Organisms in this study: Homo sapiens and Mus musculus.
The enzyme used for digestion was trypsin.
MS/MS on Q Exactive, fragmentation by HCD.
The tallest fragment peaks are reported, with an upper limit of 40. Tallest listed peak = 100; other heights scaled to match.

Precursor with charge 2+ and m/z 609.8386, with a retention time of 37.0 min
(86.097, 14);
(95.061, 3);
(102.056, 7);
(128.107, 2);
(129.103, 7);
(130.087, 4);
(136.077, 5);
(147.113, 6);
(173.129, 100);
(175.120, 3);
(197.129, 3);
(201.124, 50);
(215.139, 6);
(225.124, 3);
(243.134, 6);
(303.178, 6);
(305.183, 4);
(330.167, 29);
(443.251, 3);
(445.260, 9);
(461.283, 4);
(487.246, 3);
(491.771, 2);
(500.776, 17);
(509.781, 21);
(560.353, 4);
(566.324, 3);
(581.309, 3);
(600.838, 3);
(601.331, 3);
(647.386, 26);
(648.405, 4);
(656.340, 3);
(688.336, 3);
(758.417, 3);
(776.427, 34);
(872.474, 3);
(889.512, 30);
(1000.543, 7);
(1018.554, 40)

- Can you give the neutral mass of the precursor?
  By the relation M = (m/z − 1.00728) × 2, M is 1217.663 Da.

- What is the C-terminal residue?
  It is lysine (K).

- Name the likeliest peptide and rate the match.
  SIELESVRGTK
Match confidence: 99%

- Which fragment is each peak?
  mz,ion
86.10,Imm-L/I
102.06,Imm-E
129.10,y1-H2O
130.09,y1-NH3
147.11,y1
173.13,a2
201.12,b2
215.14,internal IE-CO
225.12,internal IE-H2O
243.13,internal IE
305.18,y3
330.17,b3
443.25,b4
445.26,y8++
461.28,y4
500.78,y9-H2O++
509.78,y9++
560.35,y5
566.32,y10++
600.84,prec-H2O++
601.33,prec-NH3++
647.39,y6
758.42,y7-H2O
776.43,y7
889.51,y8
1000.54,y9-H2O
1018.55,y9